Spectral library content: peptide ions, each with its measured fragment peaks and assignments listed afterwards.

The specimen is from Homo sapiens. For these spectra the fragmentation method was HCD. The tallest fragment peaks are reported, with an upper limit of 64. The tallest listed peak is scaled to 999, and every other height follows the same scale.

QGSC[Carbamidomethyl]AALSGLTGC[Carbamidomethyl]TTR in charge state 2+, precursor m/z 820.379
101.071   45 <a1>, 120.080   61, 133.042   55 <Imm-C(cam)>, 158.092   39 <a2>, 168.076   38 <b2-H2O>,
175.119   135 <y1>, 186.087   71 <b2>, 197.127   34, 244.165   41, 255.108   96 <b3-H2O>,
256.092   49 <b3-NH3>, 273.119   114 <b3>, 276.166   45 <y2>, 295.182   37, 303.112   41 <int(C[Carbamidomethyl]AA)>,
307.103   58, 319.106   31 <int(SC[Carbamidomethyl]A)>, 325.114   105, 377.214   37 <y3>, 388.129   50,
396.150   283, 398.111   51, 415.138   35 <b4-H2O>, 416.122   136 <b4-NH3>, 429.153   39,
433.241   46, 440.250   126, 441.252   234, 447.165   52, 459.164   36,
486.173   66 <b5-H2O>, 487.159   353 <b5-NH3>, 504.187   43 <b5>, 547.255   129, 547.774   42,
548.272   48, 557.210   60 <b6-H2O>, 558.196   366 <b6-NH3>, 575.225   41 <b6>, 594.266   208 <y5>,
670.292   63 <b7-H2O>, 671.282   61 <b7-NH3>, 684.342   51, 688.310   35 <b7>, 695.313   287 <y6>,
717.883   31, 718.381   37, 756.378   71, 802.383   63, 802.861   36,
808.399   95 <y7>, 811.372   876 <precursor-H2O 2+>, 865.416   487 <y8>, 934.436   46 <y9-H2O>, 952.448   999 <y9>,
1065.532   566 <y10>, 1111.536   34, 1118.557   32 <y11-H2O>, 1136.571   387 <y11>, 1207.607   165 <y12>,
1344.723   60, 1367.664   61, 1368.632   35, 1454.669   41 <y14>
Confidence: almost certain